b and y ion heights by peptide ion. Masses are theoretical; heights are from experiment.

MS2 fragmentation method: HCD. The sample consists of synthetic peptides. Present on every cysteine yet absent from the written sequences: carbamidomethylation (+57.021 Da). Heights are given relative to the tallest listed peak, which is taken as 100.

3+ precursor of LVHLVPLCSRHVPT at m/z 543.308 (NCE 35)
[120.066, 1] = y1
[213.160, 4] = b2
[217.118, 100] = y2
[316.187, 3] = y3
[330.216, 2] = b6++
[350.219, 63] = b3
[453.246, 1] = y4
[463.303, 20] = b4
[485.250, 2] = y8++
[533.777, 7] = y9++
[562.371, 13] = b5
[583.311, 3] = y10++
[588.340, 3] = b10++
[656.869, 5] = b11++
[696.379, 4] = y6
[856.409, 7] = y7
[969.493, 2] = y8
[1066.546, 17] = y9
[1165.615, 4] = y10
[1175.672, 1] = b10

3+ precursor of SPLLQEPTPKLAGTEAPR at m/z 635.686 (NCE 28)
[175.119, 1] = y1
[185.092, 26] = b2
[272.172, 3] = y2
[298.176, 51] = b3
[343.209, 9] = y3
[411.260, 20] = b4
[471.772, 2] = y9++
[472.251, 5] = y4
[520.298, 32] = y10++
[539.319, 8] = b5
[570.822, 3] = y11++
[573.299, 5] = y5
[602.850, 3] = b11++
[619.349, 54] = y12++
[630.321, 32] = y6
[638.369, 3] = b12++
[668.361, 16] = b6
[683.870, 24] = y13++
[701.358, 30] = y7
[747.899, 78] = y14++
[804.441, 100] = y15++
[814.442, 21] = y8
[860.983, 66] = y16++
[866.462, 10] = b8
[909.510, 3] = y17++
[942.537, 3] = y9
[1039.589, 14] = y10
[1091.609, 1] = b10
[1237.690, 10] = y12
[1366.733, 1] = y13

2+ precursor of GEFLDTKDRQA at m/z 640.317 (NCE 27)
[187.071, 17] = b2
[218.114, 2] = y2
[334.140, 58] = b3
[359.696, 6] = y6++
[374.215, 16] = y3
[417.209, 12] = y7++
[447.224, 9] = b4
[473.751, 32] = y8++
[489.242, 22] = y4
[531.764, 6] = b9++
[547.285, 100] = y9++
[562.251, 8] = b5
[595.794, 21] = b10++
[611.807, 7] = y10++
[617.337, 22] = y5
[663.298, 6] = b6
[718.384, 48] = y6
[791.393, 1] = b7
[833.411, 82] = y7
[906.420, 8] = b8
[946.495, 28] = y8
[1062.521, 4] = b9
[1093.564, 12] = y9

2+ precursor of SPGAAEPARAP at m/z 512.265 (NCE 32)
[116.071, 4] = y1
[185.092, 23] = b2
[187.108, 2] = y2
[242.114, 37] = b3
[256.153, 3] = y5++
[313.151, 26] = b4
[343.209, 3] = y3
[356.193, 4] = y7++
[384.188, 12] = b5
[414.246, 3] = y4
[419.214, 3] = b9++
[420.222, 1] = y9++
[454.733, 2] = b10++
[468.749, 51] = y10++
[511.299, 100] = y5
[513.230, 11] = b6
[610.283, 1] = b7
[640.341, 34] = y6
[711.378, 64] = y7
[782.416, 20] = y8
[837.421, 1] = b9
[839.437, 58] = y9
[908.458, 1] = b10
[936.490, 1] = y10

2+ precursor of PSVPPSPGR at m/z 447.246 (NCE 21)
[175.119, 3] = y1
[185.092, 11] = b2
[284.160, 36] = b3
[305.669, 58] = y6++
[355.203, 7] = y7++
[381.213, 3] = b4
[513.278, 12] = y5
[610.331, 100] = y6
[709.399, 9] = y7
[796.431, 6] = y8

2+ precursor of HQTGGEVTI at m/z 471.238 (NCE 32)
[132.102, 43] = y1
[233.150, 64] = y2
[266.125, 43] = b2
[305.633, 2] = b6++
[367.172, 8] = b3
[405.691, 14] = b8++
[424.194, 4] = b4
[481.215, 12] = b5
[610.258, 100] = b6
[709.326, 56] = b7
[810.374, 12] = b8

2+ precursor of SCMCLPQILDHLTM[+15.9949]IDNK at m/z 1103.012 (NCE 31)
[147.113, 3] = y1
[248.070, 22] = b2
[261.156, 20] = y2
[376.183, 11] = y3
[379.110, 14] = b3
[489.267, 7] = y4
[539.141, 29] = b4
[636.302, 2] = y5
[652.225, 14] = b5
[737.350, 7] = y6
[777.403, 14] = y13++
[833.945, 2] = y14++
[850.434, 2] = y7
[877.336, 2] = b7
[979.481, 2] = y16++
[987.493, 9] = y8
[990.421, 5] = b8
[1103.505, 100] = b9
[1215.604, 7] = y10
[1328.688, 2] = y11
[1553.799, 24] = y13

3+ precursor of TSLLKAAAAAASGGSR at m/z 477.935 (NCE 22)
[189.087, 10] = b2
[232.117, 13] = y5++
[267.635, 16] = y6++
[303.154, 5] = y7++
[319.172, 15] = y3
[374.191, 4] = y9++
[376.194, 60] = y4
[414.253, 25] = b9++
[415.255, 4] = b4
[449.771, 45] = b10++
[463.226, 100] = y5
[485.290, 22] = b11++
[509.275, 4] = y12++
[528.806, 16] = b12++
[534.263, 64] = y6
[565.817, 9] = y13++
[585.828, 15] = b14++
[605.300, 28] = y7
[622.359, 23] = y14++
[676.337, 4] = y8
[685.424, 8] = b7
[756.461, 18] = b8
[827.499, 40] = b9
[898.536, 32] = b10
[969.573, 4] = b11

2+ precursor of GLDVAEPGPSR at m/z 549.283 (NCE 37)
[171.113, 19] = b2
[175.119, 4] = y1
[257.143, 2] = y5++
[262.151, 1] = y2
[286.140, 41] = b3
[359.204, 2] = y3
[385.208, 2] = b4
[416.225, 4] = y4
[456.245, 1] = b5
[513.278, 100] = y5
[585.288, 1] = b6
[642.321, 15] = y6
[713.358, 48] = y7
[812.426, 14] = y8
[927.453, 19] = y9